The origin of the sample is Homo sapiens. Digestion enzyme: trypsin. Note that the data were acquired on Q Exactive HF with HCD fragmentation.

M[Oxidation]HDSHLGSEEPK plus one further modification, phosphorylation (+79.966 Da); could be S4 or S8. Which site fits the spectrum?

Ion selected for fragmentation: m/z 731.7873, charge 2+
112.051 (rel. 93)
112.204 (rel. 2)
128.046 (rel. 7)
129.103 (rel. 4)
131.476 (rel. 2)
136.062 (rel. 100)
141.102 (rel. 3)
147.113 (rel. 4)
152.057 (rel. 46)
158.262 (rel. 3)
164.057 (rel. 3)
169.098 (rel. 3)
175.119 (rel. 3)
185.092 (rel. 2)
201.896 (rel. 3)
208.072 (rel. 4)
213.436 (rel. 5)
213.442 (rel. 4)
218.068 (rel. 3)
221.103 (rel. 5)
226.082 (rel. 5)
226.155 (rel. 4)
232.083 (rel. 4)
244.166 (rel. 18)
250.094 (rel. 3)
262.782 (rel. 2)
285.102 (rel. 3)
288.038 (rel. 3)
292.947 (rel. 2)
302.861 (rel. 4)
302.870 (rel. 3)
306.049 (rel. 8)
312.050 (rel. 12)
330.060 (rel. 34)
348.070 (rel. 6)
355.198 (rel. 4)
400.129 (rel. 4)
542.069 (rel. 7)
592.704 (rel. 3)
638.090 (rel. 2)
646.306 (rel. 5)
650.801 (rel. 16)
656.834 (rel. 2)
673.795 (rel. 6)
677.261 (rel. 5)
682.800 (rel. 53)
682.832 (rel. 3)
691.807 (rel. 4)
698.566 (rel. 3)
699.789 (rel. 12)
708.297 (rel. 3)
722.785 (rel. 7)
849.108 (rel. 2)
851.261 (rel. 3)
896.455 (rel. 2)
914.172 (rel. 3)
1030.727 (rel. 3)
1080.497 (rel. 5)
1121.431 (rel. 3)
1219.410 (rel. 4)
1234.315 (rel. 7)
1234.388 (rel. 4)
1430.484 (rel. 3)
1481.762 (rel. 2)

Site = S4; peptide = M[Oxidation]HDS[Phospho]HLGSEEPK. ion(s): y6 at 646.306 and y8 at 896.455 | fits: S4 | does not fit: S8.

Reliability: very high
Explained peaks: 129.103 is y1-H2O | 147.113 is y1 | 221.103 is b2-CH4SO | 226.155 is y2-H2O | 244.166 is y2 | 285.102 is b2 | 355.198 is y3-H2O | 400.129 is b3 | 646.306 is y6 | 682.800 is precursor-H3PO4^2+ | 699.789 is precursor-CH4SO^2+ | 722.785 is precursor-H2O^2+ | 896.455 is y8 | 1080.497 is y10-H3PO4 | 1121.431 is b10-H3PO4 | 1219.410 is b10